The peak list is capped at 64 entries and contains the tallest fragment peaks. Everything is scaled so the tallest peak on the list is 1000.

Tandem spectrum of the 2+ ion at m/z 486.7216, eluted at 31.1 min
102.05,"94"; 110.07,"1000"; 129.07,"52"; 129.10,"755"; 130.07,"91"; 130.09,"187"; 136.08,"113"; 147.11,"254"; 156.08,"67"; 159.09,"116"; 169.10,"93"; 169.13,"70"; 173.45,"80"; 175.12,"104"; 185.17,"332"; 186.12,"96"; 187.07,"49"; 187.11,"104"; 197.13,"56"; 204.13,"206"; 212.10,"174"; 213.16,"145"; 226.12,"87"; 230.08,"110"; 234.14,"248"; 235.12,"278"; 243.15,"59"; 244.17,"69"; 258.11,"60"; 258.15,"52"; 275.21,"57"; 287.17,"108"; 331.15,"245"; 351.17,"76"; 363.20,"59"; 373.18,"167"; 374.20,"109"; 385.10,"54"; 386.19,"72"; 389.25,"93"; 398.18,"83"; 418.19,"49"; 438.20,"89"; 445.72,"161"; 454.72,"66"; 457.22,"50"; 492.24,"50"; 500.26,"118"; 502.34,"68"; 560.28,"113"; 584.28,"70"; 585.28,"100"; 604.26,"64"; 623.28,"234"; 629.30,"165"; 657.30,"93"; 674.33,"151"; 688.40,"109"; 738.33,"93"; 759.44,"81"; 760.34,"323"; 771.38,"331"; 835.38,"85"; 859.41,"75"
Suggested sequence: HPNWSM(ox)GK
Chance of being right: 99%
Molecular formula: C42H61N13O12S
Calculated mass: 971.4283 Da
Precursor mass error: +0.3 ppm
Matched intensity: 52%
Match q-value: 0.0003
From protein: 1-deoxy-D-xylulose 5-phosphate reductoisomerase (dxr, Q8R622)
Position in protein: 197-204
Species: Fusobacterium nucleatum
Neutral mass: 971.429 Da
Stretches of unproven order: N3-W4
Ions assigned:
102.05,"94" (none); 110.07,"1000" (H immonium); 129.07,"52" (none); 129.10,"755" (y(1)-H2O+); 130.07,"91" (none); 130.09,"187" (y(1)-NH3+); 136.08,"113" (none); 147.11,"254" (y(1)+); 156.08,"67" (none); 159.09,"116" (W immonium); 169.10,"93" (none); 169.13,"70" (none); 173.45,"80" (none); 175.12,"104" (none); 185.17,"332" (none); 186.12,"96" (y(2)-H2O+); 187.07,"49" (none); 187.11,"104" (y(2)-NH3+); 197.13,"56" (none); 204.13,"206" (y(2)+); 212.10,"174" (none); 213.16,"145" (none); 226.12,"87" (none); 230.08,"110" (none); 234.14,"248" (none); 235.12,"278" (b(2)+); 243.15,"59" (none); 244.17,"69" (none); 258.11,"60" (none); 258.15,"52" (none); 275.21,"57" (none); 287.17,"108" (y(3)-CH4SO+); 331.15,"245" (b(3)-H2O+); 351.17,"76" (y(3)+); 363.20,"59" (none); 373.18,"167" (none); 374.20,"109" (y(4)-CH4SO+); 385.10,"54" (none); 386.19,"72" (y(7)-CH4SO++); 389.25,"93" (none); 398.18,"83" (internal PNW); 418.19,"49" (y(7)++); 438.20,"89" (y(4)+); 445.72,"161" (none); 454.72,"66" (prec-CH4SO++); 457.22,"50" (none); 492.24,"50" (none); 500.26,"118" (none); 502.34,"68" (none); 560.28,"113" (y(5)-CH4SO+); 584.28,"70" (none); 585.28,"100" (none); 604.26,"64" (b(5)-H2O+); 623.28,"234" (none); 629.30,"165" (none); 657.30,"93" (none); 674.33,"151" (y(6)-CH4SO+); 688.40,"109" (none); 738.33,"93" (y(6)+); 759.44,"81" (none); 760.34,"323" (none); 771.38,"331" (y(7)-CH4SO+); 835.38,"85" (y(7)+); 859.41,"75" (none)
Probable second peptide in the scan: IVMESTRH (2+, m/z 486.75): 156.08 -> y(1)+ | 213.16 -> b(2)+ | 500.26 -> y(4)+ | 629.30 -> y(5)+ | 760.34 -> y(6)+ | 859.41 -> y(7)+

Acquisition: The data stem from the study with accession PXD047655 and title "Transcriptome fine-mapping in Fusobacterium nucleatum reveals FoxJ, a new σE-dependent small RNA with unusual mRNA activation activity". Organism of origin: Fusobacterium nucleatum subsp. nucleatum ATCC 23726. Experimental condition: strain: ATCC 23726; material: cells; genome: NZ_CP028109.1. Digestion of the proteins employed trypsin. The mass spectrometer used was Orbitrap Fusion, with HCD as the fragmentation method.